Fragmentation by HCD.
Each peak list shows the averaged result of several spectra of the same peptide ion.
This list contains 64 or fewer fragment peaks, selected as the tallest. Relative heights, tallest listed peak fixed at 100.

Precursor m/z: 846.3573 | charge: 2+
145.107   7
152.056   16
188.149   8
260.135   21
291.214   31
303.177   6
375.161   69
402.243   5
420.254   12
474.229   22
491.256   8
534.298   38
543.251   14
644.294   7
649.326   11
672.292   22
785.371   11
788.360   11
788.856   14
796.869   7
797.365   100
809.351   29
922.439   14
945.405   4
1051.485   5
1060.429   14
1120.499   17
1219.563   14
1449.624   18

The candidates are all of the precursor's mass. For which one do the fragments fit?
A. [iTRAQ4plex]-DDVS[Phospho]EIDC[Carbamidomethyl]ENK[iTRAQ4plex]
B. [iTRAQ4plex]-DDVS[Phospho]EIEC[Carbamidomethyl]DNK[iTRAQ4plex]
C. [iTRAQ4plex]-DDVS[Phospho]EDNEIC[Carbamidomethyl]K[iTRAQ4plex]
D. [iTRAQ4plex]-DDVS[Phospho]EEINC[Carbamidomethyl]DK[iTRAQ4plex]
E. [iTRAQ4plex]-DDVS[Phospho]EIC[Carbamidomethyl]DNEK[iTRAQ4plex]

Best fit: E
Ion matches (b and y): 8 for A, 7 for B, 6 for C, 6 for D and 10 for E.

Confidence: very strong, 99%
Explained peaks:
- intact tag, 145.11
- b(1), 260.14
- y(1), 291.21
- b(2), 375.16
- y(2)-H2O, 402.24
- y(2), 420.25
- b(3), 474.23
- y(3), 534.30
- b(4)-H3PO4, 543.25
- y(4), 649.33
- b(5)-H3PO4, 672.29
- b(6)-H3PO4, 785.37
- parent-H3PO4^2, 797.37
- y(5), 809.35
- y(6), 922.44
- b(7)-H3PO4, 945.41
- y(7), 1051.49
- b(8)-H3PO4, 1060.43
- y(8)-H3PO4, 1120.50
- y(9)-H3PO4, 1219.56